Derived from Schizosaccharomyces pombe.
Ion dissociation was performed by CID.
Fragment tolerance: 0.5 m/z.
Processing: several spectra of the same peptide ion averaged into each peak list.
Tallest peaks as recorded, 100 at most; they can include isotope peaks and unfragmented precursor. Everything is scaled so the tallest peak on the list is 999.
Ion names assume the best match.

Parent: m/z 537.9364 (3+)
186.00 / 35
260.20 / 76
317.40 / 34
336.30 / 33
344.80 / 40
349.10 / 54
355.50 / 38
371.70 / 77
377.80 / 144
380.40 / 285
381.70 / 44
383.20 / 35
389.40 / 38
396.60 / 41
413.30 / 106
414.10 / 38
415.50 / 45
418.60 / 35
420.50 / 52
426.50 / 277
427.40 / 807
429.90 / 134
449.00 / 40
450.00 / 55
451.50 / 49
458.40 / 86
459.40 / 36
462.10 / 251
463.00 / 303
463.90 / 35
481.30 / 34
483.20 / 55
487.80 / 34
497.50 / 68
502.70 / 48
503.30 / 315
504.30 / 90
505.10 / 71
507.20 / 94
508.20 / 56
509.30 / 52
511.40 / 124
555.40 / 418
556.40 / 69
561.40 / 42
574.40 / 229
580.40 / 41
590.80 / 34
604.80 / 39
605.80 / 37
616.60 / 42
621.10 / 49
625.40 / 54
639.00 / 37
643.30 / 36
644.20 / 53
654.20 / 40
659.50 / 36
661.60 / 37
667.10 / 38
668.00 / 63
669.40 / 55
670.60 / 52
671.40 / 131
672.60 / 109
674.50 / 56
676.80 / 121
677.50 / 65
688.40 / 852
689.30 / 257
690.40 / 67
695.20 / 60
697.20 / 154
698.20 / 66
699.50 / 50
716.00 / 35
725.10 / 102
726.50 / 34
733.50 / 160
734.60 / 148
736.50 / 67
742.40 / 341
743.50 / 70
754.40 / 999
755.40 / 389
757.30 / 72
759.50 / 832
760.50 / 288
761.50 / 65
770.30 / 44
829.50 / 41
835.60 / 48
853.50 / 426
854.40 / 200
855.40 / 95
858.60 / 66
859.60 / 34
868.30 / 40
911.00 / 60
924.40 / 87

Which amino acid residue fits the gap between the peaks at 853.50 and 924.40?
Here the gap is 70.90, a match for alanine (A) with its residue mass of 71.04.

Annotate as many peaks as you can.
  260.20 y(2)
  389.40 y(3)
  503.30 y(4)
  574.40 y(5)
  688.40 y(6)
  759.50 y(7)
  380.40 y(7) 2+
  858.60 y(8)
  429.90 y(8) 2+
  458.40 y(9) 2+
  754.40 b(6)
  377.80 b(6) 2+
  853.50 b(7)
  427.40 b(7) 2+
  924.40 b(8)
  463.00 b(8) 2+
  555.40 b(10) 2+
  676.80 b(12) 2+
  733.50 b(13) 2+
  671.40 y(6)-NH3
  504.30 y(4) 13C
  689.30 y(6) 13C
  755.40 b(6) 13C
  760.50 y(7) 13C
  854.40 b(7) 13C
  859.60 y(8) 13C

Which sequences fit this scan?
HIMEWGVANANELK - confident